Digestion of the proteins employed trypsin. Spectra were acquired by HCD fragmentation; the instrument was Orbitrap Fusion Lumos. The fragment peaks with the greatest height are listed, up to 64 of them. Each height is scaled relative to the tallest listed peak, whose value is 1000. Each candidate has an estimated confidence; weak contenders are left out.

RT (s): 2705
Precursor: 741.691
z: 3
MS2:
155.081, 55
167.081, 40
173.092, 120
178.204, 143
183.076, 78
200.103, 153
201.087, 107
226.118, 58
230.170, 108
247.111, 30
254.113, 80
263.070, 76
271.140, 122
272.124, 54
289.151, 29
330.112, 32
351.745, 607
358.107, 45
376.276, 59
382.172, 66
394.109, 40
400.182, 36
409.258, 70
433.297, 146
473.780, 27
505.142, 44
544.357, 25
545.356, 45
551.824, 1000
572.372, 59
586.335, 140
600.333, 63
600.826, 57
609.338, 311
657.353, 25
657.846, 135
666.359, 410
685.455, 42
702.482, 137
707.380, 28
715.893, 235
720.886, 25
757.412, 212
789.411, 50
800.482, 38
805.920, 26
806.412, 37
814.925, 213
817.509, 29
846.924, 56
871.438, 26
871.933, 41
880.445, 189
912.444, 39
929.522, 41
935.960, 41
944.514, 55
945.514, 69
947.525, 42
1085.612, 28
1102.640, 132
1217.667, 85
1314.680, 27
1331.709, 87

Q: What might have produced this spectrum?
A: EAAQMDM(+15.99)VNDGVEDLRGK(+229.16)
Reliability: 98%
Also possible: none

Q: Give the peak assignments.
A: a2 at 173.092 | b2-H2O at 183.076 | int(AQ) at 200.103 | b2 at 201.087 | cleaved tag at 230.170 | int(M(+15.99)V) at 247.111 | b3-H2O at 254.113 | int(DM(+15.99)) at 263.070 | int(AAQ) at 271.140 | b3 at 272.124 | y4^2+ at 351.745 | y1 at 376.276 | b4-H2O at 382.172 | int(MDM(+15.99)) at 394.109 | b4 at 400.182 | y5^2+ at 409.258 | y2 at 433.297 | y6^2+ at 473.780 | y8^2+ at 551.824 | y3-NH3 at 572.372 | y9-H2O^2+ at 600.333 | y9-NH3^2+ at 600.826 | y9^2+ at 609.338 | y10-H2O^2+ at 657.353 | y10-NH3^2+ at 657.846 | y10^2+ at 666.359 | y4-NH3 at 685.455 | y4 at 702.482 | y11-NH3^2+ at 707.380 | y11^2+ at 715.893 | y12-CH4SO^2+ at 757.412 | y12^2+ at 789.411 | y5-NH3 at 800.482 | y13-CH4SO^2+ at 814.925 | y5 at 817.509 | y13^2+ at 846.924 | y14-CH4SO^2+ at 880.445 | y14^2+ at 912.444 | y6-NH3 at 929.522 | y8-NH3 at 1085.612 | y8 at 1102.640 | y9 at 1217.667 | y10-NH3 at 1314.680 | y10 at 1331.709